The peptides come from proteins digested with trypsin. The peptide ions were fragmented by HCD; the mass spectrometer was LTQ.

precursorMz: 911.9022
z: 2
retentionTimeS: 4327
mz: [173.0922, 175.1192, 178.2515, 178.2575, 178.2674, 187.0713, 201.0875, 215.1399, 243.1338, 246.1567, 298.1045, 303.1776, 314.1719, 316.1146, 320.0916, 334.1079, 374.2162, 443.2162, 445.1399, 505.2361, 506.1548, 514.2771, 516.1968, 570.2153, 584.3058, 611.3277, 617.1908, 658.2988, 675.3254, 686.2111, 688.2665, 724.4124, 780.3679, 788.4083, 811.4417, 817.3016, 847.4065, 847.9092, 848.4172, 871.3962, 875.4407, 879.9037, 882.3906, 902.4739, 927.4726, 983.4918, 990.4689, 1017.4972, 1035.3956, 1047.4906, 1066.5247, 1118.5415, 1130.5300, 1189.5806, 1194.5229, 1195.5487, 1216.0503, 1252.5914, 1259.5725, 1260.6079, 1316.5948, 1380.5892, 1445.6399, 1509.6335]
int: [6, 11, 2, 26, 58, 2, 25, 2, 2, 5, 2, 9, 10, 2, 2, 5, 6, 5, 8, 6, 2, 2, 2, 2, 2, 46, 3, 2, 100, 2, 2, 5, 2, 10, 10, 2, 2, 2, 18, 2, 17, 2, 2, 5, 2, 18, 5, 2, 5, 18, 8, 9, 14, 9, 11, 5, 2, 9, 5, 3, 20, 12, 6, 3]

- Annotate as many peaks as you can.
  y1 175.1192; y2 246.1567; y3 374.2162; y6 675.3254; y7 788.4083; y8 875.4407; y9 990.4689; y10 1047.4906; y11 1194.5229; y13 1380.5892; y14 1509.6335; b2 201.0875; b3 314.1719; b4 443.2162; b10 1035.3956; y5-64 514.2771; y6-64 611.3277; y6-17 658.2988; y7-64 724.4124; y8-64 811.4417; y10-64 983.4918; y11-64 1130.5300; y12-64 1259.5725; y13-64 1316.5948; y14-64 1445.6399; a2 173.0922; prec-64(2+) 879.9037; internal EG 187.0713; internal EI-28 215.1399; internal EI 243.1338; internal EGE-18 298.1045; internal EGE 316.1146; internal M[+15.9949]GD 320.0916; internal GEM[+15.9949] 334.1079

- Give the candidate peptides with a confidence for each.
  AEIEGEM[+15.9949]GDSLPGM[+15.9949]QAR, secure, 98%

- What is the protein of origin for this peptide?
  Protein RecA (recA, Q2K7T3), residues 164 to 180.

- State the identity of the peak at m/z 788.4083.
  For m/z 788.4083, the assignment is y7: the last 7 residues (LPGMQAR), charge 1+.

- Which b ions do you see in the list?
  b2, b3, b4 and b10.